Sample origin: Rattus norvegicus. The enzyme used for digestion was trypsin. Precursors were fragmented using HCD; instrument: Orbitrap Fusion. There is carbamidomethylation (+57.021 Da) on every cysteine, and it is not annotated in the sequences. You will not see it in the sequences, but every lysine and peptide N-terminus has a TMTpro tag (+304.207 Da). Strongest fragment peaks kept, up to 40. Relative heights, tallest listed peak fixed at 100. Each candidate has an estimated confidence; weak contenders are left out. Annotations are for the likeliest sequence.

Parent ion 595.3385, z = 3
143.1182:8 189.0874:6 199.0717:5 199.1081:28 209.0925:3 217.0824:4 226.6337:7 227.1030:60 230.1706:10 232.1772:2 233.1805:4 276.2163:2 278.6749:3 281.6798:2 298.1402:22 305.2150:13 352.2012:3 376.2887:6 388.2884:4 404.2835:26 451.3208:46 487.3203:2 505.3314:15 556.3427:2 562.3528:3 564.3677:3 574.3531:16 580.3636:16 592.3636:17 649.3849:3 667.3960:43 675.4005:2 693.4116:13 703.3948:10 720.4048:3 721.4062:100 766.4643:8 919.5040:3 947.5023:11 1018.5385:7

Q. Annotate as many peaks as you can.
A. 189.0874 is internal-TS, 199.0717 is internal-SE-H2O, 199.1081 is internal-EP-CO, 209.0925 is internal-EP-H2O, 217.0824 is internal-SE, 227.1030 is internal-EP, 281.6798 is y2-H2O²⁺, 298.1402 is internal-PEA, 305.2150 is intact tag, 376.2887 is a1, 404.2835 is b1, 451.3208 is y1, 487.3203 is b2-H2O, 505.3314 is b2, 562.3528 is y2-H2O, 564.3677 is a3, 574.3531 is b3-H2O, 580.3636 is y2, 592.3636 is b3, 649.3849 is y3-H2O, 667.3960 is y3, 693.4116 is a4, 703.3948 is b4-H2O, 721.4062 is b4, 766.4643 is y4, 919.5040 is a6, 947.5023 is b6, 1018.5385 is b7

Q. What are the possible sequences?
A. VTSEPEAVSEK (secure, 99%)